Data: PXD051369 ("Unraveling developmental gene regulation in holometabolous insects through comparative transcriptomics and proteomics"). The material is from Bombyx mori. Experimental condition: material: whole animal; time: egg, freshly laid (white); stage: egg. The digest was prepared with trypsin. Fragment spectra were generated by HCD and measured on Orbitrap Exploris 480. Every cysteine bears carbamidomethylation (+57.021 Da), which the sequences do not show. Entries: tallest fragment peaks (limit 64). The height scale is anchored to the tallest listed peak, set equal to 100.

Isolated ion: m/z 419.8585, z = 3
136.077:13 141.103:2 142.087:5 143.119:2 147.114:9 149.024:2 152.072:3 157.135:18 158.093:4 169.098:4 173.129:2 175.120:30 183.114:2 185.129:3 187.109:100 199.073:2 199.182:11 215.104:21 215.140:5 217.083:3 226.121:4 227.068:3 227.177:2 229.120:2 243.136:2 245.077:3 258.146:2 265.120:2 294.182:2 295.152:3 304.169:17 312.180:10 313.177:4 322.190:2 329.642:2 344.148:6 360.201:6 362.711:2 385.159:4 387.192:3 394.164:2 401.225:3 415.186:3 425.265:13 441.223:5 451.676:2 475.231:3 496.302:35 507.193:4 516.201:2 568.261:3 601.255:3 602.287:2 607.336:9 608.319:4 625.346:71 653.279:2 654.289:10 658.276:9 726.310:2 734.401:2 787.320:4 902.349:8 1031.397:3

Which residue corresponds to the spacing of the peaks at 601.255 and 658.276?
The gap comes to 57.021. The residue that fits is glycine (G), residue mass 57.021.

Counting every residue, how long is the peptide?
The peptide has 10 residues.

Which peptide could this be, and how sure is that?
LLEDEGCHER
ID confidence: 0.98

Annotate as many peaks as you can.
y1 175.12
a2 199.18
y5 658.28
y7 902.35
y3 441.22
y6 787.32
y8-H2O++ 507.19
y6-H2O++ 385.16
y1-NH3 158.09
y8 1031.40
y4 601.26
y6++ 394.16
y5++ 329.64
b2 227.18
y8++ 516.20
y7++ 451.68

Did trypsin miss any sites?
None.

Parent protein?
UDP-glucose:glycoprotein glucosyltransferase (A0A8R2R505), residues 836 to 845.